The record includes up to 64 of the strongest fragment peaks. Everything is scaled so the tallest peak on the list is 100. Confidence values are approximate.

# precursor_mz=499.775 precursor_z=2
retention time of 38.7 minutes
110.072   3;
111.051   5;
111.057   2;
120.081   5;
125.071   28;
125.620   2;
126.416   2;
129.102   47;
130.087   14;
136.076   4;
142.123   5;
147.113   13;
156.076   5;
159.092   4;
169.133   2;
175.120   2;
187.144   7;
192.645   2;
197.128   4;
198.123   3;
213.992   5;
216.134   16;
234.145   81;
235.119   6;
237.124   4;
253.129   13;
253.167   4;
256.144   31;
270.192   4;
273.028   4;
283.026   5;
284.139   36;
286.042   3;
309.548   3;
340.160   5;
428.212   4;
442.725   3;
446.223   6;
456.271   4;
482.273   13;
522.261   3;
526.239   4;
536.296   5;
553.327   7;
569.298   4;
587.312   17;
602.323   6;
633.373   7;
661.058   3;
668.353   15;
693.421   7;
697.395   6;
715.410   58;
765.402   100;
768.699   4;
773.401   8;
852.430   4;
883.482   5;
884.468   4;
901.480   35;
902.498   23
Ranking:
1. PWIRPDSK (prob. 70%)
2. PWLRPDSK (prob. 30%)
The sequence fits with Ile and with Leu.
Annotation for the first candidate:
ion	m/z
y1-H2O	129.102
y1-NH3	130.087
y1	147.113
imm W	159.092
y2-H2O	216.134
y2	234.145
a2	256.144
int. IR	270.192
b2	284.139
y4-H2O	428.212
y4	446.223
int. WIR	456.271
int. IRPD	482.273
b4-NH3	536.296
b4	553.327
y5	602.323
y6-H2O	697.395
y6	715.410
b6	765.402
b7	852.430
y7-H2O	883.482
y7-NH3	884.468
y7	901.480

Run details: Sample source (organism): Homo sapiens. Fragment ions were generated by HCD.